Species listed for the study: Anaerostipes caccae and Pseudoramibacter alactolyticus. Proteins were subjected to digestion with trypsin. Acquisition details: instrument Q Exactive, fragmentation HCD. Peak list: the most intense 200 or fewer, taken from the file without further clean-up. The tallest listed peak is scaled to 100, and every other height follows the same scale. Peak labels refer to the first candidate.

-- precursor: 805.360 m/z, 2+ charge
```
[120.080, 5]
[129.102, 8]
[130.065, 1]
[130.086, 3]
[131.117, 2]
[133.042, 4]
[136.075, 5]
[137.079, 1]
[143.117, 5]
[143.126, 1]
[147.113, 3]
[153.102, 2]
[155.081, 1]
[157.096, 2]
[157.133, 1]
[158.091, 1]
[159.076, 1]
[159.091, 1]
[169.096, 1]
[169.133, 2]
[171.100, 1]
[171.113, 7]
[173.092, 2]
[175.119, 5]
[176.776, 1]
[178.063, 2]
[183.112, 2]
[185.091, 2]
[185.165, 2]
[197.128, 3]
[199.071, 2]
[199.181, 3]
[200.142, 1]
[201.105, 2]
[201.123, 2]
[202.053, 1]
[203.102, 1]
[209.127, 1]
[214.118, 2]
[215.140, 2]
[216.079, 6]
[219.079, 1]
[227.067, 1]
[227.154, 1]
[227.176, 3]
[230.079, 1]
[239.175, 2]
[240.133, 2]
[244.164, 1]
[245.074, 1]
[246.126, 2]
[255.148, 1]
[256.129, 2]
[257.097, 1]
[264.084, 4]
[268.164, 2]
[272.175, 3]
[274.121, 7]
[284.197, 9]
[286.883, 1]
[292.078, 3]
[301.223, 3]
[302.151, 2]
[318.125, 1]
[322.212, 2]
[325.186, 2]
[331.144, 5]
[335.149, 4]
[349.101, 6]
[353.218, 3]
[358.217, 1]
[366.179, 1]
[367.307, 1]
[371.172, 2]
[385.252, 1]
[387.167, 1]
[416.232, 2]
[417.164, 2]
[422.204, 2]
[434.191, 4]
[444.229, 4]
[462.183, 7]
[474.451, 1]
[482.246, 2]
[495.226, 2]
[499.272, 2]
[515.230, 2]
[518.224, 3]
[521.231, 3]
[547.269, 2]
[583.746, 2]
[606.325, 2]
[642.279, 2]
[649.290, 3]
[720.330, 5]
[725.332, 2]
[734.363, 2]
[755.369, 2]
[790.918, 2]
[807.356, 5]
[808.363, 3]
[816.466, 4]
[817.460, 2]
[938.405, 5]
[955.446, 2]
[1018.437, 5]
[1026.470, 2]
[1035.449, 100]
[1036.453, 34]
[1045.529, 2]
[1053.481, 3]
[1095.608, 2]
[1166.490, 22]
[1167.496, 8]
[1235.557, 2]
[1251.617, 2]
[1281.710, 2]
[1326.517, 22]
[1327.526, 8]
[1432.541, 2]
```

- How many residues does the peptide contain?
  It contains 13 residues.

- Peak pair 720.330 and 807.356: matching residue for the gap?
  A gap of 87.026 fits serine (S), residue mass 87.032.

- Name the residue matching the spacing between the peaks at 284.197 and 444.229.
  The match is cysteine (C) with carbamidomethylation: gap 160.032, residue mass 160.031.

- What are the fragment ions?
  133.042 -> immonium C(cam) | 143.117 -> a2 | 153.102 -> b2-H2O | 158.091 -> y1-NH3 | 159.076 -> internal SA | 159.091 -> immonium W | 171.113 -> b2 | 175.119 -> y1 | 199.181 -> internal LI-CO | 219.079 -> internal MS | 227.176 -> internal LI | 246.126 -> internal IC[Carbamidomethyl]-CO | 264.084 -> internal C[Carbamidomethyl]M-CO | 274.121 -> internal IC[Carbamidomethyl] | 284.197 -> b3 | 292.078 -> internal C[Carbamidomethyl]M | 318.125 -> y2-NH3 | 335.149 -> y2 | 387.167 -> internal PMSA | 416.232 -> a4 | 444.229 -> b4 | 515.230 -> internal PMSAQ | 518.224 -> y8²⁺ | 521.231 -> y3 | 583.746 -> y9²⁺ | 649.290 -> y4 | 720.330 -> y5 | 807.356 -> y6 | 808.363 -> y6 isotope | 938.405 -> y7 | 1018.437 -> y8-NH3 | 1035.449 -> y8 | 1036.453 -> y8 isotope | 1166.490 -> y9 | 1167.496 -> y9 isotope | 1326.517 -> y10 | 1327.526 -> y10 isotope

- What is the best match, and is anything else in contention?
  GLIC[Carbamidomethyl]MPMSAQWC[Carbamidomethyl]R
Estimated probability: 99%

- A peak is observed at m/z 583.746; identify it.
  Ion y9²⁺ is the peak at m/z 583.746: the last 9 residues (MPMSAQWCR), charge 2+.

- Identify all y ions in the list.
  y1, y2, y3, y4, y5, y6, y7, y8, y9 and y10.

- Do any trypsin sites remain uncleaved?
  It has none.